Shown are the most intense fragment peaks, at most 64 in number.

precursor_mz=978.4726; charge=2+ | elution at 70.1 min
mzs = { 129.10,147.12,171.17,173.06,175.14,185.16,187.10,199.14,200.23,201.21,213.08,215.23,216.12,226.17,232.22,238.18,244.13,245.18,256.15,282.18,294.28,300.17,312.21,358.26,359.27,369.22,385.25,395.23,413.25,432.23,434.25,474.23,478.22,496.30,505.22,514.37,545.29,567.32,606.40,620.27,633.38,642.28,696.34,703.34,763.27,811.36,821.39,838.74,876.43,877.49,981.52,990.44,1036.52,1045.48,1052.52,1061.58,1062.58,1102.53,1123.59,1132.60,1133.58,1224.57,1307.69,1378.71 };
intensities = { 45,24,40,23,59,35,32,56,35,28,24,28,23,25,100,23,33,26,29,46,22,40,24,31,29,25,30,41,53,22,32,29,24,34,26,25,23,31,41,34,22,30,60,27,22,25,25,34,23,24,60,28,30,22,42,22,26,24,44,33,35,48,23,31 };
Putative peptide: TPTLTAM(ox)TAAGLDYVSDGR (confidence 0.99)
Modifications: oxidation on M7
Calculated monoisotopic mass: 1954.9306 Da
Precursor error: +0.0 ppm
Species: Mycolicibacterium smegmatis
Stretches of unproven order: T1-P2, A6-M7, G11-L12, Y14-V15, S16-D17
Matched peaks: 171.17 (a2), 175.14 (y1), 199.14 (b2), 215.23 (y2-NH3), 232.22 (y2), 282.18 (b3-H2O), 300.17 (b3), 385.25 (a4), 395.23 (b4-H2O), 413.25 (b4), 434.25 (y4), 496.30 (b5-H2O), 514.37 (b5), 567.32 (b6-H2O), 696.34 (y6), 811.36 (y7), 876.43 (a9), 981.52 (y9), 1052.52 (y10), 1123.59 (y11), 1224.57 (y12)

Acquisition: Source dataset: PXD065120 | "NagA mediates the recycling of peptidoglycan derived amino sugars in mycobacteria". The biological material was derived from Mycolicibacterium smegmatis. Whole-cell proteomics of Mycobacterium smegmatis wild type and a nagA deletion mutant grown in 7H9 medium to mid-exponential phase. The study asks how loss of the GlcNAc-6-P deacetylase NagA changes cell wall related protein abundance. Sample conditions: material: whole cells; medium: Middlebrook 7H9; time: mid-exponential phase (OD600 0.8); genotype: nagA deletion mutant. Proteins were proteolysed with trypsin. Measured on Orbitrap Fusion. MS2 resolution: low (0.5 m/z tolerance).